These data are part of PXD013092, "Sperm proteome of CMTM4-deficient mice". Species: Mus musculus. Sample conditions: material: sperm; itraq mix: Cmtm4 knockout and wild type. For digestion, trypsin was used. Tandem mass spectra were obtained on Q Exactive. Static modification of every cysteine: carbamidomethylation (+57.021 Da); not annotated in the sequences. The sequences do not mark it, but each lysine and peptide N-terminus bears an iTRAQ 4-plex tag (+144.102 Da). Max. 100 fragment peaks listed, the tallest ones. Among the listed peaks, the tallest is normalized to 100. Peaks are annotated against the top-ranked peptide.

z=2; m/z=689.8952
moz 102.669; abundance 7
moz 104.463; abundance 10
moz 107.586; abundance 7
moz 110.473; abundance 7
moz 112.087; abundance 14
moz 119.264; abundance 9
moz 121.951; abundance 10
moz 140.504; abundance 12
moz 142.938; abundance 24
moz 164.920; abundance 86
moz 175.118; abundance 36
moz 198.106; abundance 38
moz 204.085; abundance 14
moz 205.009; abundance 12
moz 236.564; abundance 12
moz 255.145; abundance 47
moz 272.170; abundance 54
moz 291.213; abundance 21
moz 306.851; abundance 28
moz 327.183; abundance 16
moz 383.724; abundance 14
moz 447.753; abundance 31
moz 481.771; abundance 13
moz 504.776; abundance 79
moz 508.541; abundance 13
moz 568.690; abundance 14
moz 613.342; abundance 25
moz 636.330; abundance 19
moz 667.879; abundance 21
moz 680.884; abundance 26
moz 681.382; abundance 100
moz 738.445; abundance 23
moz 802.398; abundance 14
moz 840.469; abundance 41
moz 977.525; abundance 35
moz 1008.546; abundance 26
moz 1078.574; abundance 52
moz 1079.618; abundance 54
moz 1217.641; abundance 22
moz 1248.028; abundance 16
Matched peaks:
y1 +R 175.118
y2 +P 272.170
y5 +QNV 613.342
y7 +NI 840.469
y8 +H 977.525
y9 +T 1078.574
b5 2+ 383.724
b6 2+ +Q 447.753
b7 +N 1008.546
b7 2+ 504.776
y2-NH3 255.145
b4-NH3 636.330
p-H2O 2+ 680.884
p-NH3 2+ 681.382
immonium R-NH3 112.087
Match: RTHNIQNVPR
Confidence in the match: almost certain, 99%
Alternatives: none close
Elemental formula: C55[13C]3H99N22[15N]O16; Error: +3.4 ppm; Intensity explained: 54%; Cleavages seen: 8 of 9; Species: Mus musculus; Residues whose order the peaks leave open: N4-I5